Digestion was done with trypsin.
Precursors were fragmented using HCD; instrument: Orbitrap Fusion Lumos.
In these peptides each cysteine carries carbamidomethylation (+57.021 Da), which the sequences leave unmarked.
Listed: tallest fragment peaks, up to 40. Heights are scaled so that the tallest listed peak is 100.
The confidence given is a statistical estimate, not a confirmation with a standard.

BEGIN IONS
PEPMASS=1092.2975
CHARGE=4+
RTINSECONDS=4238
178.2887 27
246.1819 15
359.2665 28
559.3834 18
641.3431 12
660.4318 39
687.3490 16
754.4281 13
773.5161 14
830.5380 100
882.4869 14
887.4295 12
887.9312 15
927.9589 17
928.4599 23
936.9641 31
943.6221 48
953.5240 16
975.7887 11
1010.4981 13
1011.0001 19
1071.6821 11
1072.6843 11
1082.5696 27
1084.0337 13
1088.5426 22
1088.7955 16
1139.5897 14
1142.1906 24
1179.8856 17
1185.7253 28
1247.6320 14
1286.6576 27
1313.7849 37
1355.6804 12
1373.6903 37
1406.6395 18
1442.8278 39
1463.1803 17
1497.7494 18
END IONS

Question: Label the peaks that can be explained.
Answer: 246.18 y2, 359.27 y3, 559.38 y5, 660.43 y6, 773.52 y7, 830.54 y8, 943.62 y9, 1071.68 y10, 1185.73 y11, 1313.78 y13, 1442.83 y14, 1247.63 y23 2+, 641.34 b5, 754.43 b6, 882.49 b7, 953.52 b8, 1082.57 b9, 1139.59 b10, 1286.66 b11, 1373.69 b12, 687.35 b12 2+, 887.43 b16 2+, 936.96 b17 2+, 1010.50 b18 2+, 1084.03 b19 2+, 1355.68 b12-H2O, 927.96 b17-H2O 2+, 887.93 b16 2+ 13C, 928.46 b17-H2O 2+ 13C, 1011.00 b18 2+ 13C, 1072.68 y10 13C

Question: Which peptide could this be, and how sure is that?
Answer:
  IYQHVLQAEGFSPSDTVFFDDNADNIEGANQLGITSILVK (confidence 0.99)

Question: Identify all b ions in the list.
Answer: b5, b6, b7, b8, b9, b10, b11, b12, b16, b17, b18 and b19.

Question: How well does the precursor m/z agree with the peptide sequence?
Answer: +3.8 ppm, based on a calculated m/z of 1092.2933.